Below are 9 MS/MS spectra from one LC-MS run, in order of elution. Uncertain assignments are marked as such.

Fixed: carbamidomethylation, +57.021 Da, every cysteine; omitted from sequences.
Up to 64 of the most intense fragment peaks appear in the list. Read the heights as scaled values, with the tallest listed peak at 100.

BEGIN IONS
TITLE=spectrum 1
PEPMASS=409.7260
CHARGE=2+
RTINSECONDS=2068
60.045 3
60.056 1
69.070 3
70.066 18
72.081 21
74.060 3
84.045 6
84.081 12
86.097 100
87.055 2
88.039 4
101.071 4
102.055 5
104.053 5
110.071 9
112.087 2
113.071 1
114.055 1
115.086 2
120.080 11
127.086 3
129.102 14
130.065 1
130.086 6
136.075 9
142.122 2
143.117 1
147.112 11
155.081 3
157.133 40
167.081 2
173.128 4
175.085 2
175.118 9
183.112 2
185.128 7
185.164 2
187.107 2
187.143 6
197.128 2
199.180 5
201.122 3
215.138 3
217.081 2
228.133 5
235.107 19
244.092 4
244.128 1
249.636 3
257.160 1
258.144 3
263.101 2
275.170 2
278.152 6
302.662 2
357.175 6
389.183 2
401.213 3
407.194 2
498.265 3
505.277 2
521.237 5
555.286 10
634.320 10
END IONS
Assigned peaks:
ion	m/z
y1	147.112
y2	278.152
y3	407.194
y4	521.237
y5	634.320
b2	185.128
y1-H2O	129.102
y1-NH3	130.086
y3-H2O	389.183
a2	157.133
parent-NH3^2	401.213
internal-IN	228.133
internal-NE	244.092
internal-INE	357.175
E-H2O immonium	84.045
K-NH3 immonium	84.081
L/I immonium	86.097
N immonium	87.055
E immonium	102.055
M immonium	104.053
Plausible peptides:
* AIINEMK, 0.95
Precursor mass error: +0.8 ppm
Residues the ladder does not order: A1-I2

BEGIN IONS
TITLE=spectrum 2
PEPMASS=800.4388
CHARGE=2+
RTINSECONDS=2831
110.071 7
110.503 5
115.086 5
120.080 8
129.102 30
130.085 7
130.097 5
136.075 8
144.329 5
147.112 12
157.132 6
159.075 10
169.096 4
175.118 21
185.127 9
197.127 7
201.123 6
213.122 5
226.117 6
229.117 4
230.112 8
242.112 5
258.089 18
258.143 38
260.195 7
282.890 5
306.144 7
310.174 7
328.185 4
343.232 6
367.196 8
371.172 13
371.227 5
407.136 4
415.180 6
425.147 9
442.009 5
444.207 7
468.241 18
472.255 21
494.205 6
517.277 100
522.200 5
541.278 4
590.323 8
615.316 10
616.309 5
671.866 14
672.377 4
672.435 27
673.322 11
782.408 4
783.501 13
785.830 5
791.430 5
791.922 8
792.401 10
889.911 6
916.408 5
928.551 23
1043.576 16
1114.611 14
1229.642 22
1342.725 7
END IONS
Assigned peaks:
ion	m/z
y1	175.118
y5	590.323
y8	928.551
y9	1043.576
y10	1114.611
y11	1229.642
y12	1342.725
y12^2	671.866
b2	159.075
b3	258.143
b4	371.227
b5-H2O	468.241
a4	343.232
parent-H2O^2	791.430
parent-NH3^2	791.922
internal-VID	328.185
internal-IDAD	415.180
Plausible peptides:
* TGVIDADKPISTQVR, 0.99
Precursor mass error: +0.2 ppm
Residues the ladder does not order: T1-G2, K8-I10, S11-V14

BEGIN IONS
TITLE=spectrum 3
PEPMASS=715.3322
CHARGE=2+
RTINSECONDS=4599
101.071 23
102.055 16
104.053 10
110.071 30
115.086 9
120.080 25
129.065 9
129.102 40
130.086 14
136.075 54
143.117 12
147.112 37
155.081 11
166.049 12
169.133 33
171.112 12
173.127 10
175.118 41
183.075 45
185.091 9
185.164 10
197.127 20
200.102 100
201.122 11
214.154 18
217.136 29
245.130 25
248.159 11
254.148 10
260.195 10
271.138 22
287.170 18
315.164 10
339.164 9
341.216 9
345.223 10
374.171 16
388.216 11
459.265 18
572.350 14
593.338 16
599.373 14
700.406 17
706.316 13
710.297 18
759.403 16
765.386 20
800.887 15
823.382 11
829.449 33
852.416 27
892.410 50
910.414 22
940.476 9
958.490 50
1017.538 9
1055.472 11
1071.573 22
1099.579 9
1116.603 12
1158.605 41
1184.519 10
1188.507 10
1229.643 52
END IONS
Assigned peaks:
ion	m/z
y1	147.112
y2	248.159
y6	710.297
y7	823.382
y8	910.414
y10	1188.507
y1-H2O	129.102
y1-NH3	130.086
y8-H2O	892.410
y9-H2O	1055.472
b3-H2O	339.164
a1	101.071
a2	214.154
parent-H2O^2	706.316
E immonium	102.055
M immonium	104.053
Y immonium	136.075
Plausible peptides:
* QLDYSISDEMTK, 0.99
Precursor mass error: +3.9 ppm
Residues the ladder does not order: Q1-L2, D3-Y4, S7-M10

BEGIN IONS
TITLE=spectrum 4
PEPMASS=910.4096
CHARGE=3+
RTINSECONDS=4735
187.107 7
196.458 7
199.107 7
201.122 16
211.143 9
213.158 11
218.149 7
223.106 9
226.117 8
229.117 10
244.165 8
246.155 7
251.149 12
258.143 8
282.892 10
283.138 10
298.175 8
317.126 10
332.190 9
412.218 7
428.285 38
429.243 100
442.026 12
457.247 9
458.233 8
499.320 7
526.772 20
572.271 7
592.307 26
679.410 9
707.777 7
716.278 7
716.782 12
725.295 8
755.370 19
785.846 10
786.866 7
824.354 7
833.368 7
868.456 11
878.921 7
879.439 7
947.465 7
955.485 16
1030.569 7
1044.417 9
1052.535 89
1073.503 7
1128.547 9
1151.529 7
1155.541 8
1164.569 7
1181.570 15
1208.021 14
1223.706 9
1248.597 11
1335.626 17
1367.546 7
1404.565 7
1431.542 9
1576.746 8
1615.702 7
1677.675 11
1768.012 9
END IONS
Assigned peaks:
ion	m/z
y3	332.190
y4	429.243
y5	592.307
y6	755.370
y7	868.456
y8	955.485
y9	1052.535
y9^2	526.772
y10	1181.570
b10	1044.417
b15^2	725.295
b17	1677.675
y2-NH3	258.143
y4-NH3	412.218
b15-H2O	1431.542
b15-H2O^2	716.278
b15-NH3^2	716.782
internal-SV	187.107
internal-SL	201.122
internal-VE	229.117
internal-HL	251.149
internal-PGQ	283.138
internal-PSL	298.175
Plausible peptides:
* MGGEAM[+15.9949]SHLNSSSGSVEPSLYYPGQK, 0.65
* M[+15.9949]GGEAMSHLNSSSGSVEPSLYYPGQK, 0.25
Positional isomers that this scan does not fully resolve.

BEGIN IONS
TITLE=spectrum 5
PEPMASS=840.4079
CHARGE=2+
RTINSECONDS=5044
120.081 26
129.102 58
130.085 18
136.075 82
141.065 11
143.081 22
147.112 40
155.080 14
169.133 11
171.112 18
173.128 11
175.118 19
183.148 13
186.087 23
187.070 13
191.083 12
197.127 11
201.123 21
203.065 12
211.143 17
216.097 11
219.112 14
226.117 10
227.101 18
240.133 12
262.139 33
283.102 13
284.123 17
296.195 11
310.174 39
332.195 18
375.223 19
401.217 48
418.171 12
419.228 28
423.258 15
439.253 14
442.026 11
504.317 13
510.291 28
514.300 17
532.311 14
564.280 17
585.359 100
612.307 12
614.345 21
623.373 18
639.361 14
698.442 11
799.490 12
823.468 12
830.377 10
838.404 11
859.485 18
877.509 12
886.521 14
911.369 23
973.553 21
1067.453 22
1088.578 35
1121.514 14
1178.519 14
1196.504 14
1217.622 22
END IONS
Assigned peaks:
ion	m/z
y1	147.112
y2	262.139
y3	375.223
y5	585.359
y6	698.442
y7	799.490
y8	886.521
y9	973.553
y10	1088.578
y11	1217.622
b2	186.087
y1-H2O	129.102
y1-NH3	130.085
b4-NH3	283.102
internal-PLID	439.253
Y immonium	136.075
Plausible peptides:
* ANGGYEDSSTLPLIDK, 0.99
Precursor mass error: -2.2 ppm
Residues the ladder does not order: A1-N2, G3-Y5, P12-L13

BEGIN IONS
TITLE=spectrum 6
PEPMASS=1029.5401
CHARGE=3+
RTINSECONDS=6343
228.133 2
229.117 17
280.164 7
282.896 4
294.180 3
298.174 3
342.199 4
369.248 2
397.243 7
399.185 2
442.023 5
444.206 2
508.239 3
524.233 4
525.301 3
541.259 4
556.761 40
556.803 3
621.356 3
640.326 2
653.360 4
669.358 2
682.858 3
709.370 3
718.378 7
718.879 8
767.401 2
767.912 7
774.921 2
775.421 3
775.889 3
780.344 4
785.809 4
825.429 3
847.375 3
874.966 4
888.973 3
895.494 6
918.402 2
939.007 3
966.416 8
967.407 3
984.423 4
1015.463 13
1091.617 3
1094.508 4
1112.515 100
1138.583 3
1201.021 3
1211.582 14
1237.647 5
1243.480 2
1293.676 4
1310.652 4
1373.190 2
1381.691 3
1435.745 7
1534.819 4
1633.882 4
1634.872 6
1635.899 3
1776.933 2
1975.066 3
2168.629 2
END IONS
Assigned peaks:
ion	m/z
y7	847.375
y8	918.402
y9	1015.463
y9^2	508.239
y10	1112.515
y10^2	556.761
y11	1211.582
y12	1310.652
y13	1381.691
y26^2	1373.190
b2	229.117
b3	342.199
b15	1634.872
b17	1776.933
b17^2	888.973
b19	1975.066
y4-NH3	444.206
y10-H2O	1094.508
b6-H2O	621.356
internal-VQ	228.133
internal-IPS-H2O	280.164
internal-VPP	294.180
internal-IPS	298.174
internal-PSIV	397.243
internal-PVSD	399.185
internal-PPAEE	524.233
internal-PSIVQ	525.301
internal-PVSDAA	541.259
internal-PSIVQQ	653.360
Plausible peptides:
* DIIPSIVQQNKPVSDAAVVPPAEEQQADK, 0.90
Precursor mass error: +1.7 ppm
Residues the ladder does not order: D1-I2, P4-D15, E23-K29

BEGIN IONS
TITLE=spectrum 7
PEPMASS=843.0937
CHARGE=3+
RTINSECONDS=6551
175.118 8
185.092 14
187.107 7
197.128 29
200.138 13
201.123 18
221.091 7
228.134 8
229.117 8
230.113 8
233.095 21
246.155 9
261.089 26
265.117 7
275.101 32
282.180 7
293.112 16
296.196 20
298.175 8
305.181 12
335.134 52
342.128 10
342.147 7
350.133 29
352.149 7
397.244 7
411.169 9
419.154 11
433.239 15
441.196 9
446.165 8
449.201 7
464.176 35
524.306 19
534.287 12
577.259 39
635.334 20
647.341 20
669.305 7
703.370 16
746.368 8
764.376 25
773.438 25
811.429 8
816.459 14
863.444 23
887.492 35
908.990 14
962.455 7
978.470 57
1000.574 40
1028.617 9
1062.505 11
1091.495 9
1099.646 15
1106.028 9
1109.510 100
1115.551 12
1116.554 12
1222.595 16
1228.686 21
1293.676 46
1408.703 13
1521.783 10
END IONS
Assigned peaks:
ion	m/z
y7	773.438
y12	1293.676
y12^2	647.341
y13	1408.703
y14	1521.783
y17^2	908.990
b2	261.089
b3-H2O	342.147
a2	233.095
Plausible peptides:
* EMVSYTPVVLDPNTAHPELTVSK, 0.90
Precursor mass error: -3.3 ppm
Residues the ladder does not order: E1-M2, V3-T6, P7-V9, P12-H16, P17-K23

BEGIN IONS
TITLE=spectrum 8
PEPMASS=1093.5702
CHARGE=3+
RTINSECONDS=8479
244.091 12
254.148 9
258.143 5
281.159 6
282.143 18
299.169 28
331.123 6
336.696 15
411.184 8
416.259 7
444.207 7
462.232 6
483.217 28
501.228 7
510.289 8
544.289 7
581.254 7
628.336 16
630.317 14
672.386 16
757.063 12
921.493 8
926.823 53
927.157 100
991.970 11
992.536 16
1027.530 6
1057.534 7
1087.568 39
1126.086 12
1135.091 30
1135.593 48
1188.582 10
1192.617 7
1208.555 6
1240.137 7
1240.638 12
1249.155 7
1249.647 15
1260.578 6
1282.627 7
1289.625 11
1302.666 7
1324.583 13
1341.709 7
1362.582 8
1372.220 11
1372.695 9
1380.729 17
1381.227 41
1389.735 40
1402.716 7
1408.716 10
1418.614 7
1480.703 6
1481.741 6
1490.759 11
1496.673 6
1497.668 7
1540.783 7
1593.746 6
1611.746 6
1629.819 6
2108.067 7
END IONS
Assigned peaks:
ion	m/z
y5	672.386
y5^2	336.696
y16^2	992.536
y19^2	1135.091
y20^2	1192.617
y21^2	1249.155
y24^2	1389.735
y26^2	1490.759
b3	299.169
b5	501.228
b14	1408.716
y19-H2O^2	1126.086
y21-H2O^2	1240.137
y21-NH3^2	1240.638
y24-H2O^2	1380.729
y24-NH3^2	1381.227
y26-H2O^2	1481.741
b3-H2O	281.159
b3-NH3	282.143
b5-H2O	483.217
b6-NH3	581.254
parent-H2O^3	1087.568
internal-AVS	258.143
internal-PAILD	510.289
y19^2 iso1	1135.593
y21^2 iso1	1249.647
Plausible peptides:
* QAVSDPAILDGLDLTEEERNVLIDNINRR, 0.90
Precursor mass error: -0.4 ppm
Residues the ladder does not order: Q1-V3, S4-D5, P6-I8, G11-D13, T15-D24, N25-R29

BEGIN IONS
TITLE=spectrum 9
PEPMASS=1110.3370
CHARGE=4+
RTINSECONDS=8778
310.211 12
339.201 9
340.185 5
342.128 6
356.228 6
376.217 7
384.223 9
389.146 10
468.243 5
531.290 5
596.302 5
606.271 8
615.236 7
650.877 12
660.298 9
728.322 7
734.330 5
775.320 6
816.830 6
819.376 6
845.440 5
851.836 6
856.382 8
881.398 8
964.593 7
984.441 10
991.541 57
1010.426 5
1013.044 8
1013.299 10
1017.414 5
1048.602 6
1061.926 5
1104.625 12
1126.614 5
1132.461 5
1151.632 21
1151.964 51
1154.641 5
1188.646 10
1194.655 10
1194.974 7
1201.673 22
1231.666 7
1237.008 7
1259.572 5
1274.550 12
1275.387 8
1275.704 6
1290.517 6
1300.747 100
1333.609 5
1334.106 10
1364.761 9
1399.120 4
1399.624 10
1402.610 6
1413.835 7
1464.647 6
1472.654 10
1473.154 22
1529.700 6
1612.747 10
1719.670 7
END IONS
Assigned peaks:
ion	m/z
y9	964.593
y13	1364.761
y22^2	1188.646
b10	1194.655
Plausible peptides:
* VQFVLPHIYPSVQYEVYSQEPQLTVEPSSEPLLAGLPQR, 0.50

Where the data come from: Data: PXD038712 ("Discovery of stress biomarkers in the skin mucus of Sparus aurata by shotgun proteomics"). This one is from Sparus aurata. Sample details: material: skin mucus; treatment: hypoxia. Digestion protease: trypsin. Spectra were acquired on Q Exactive.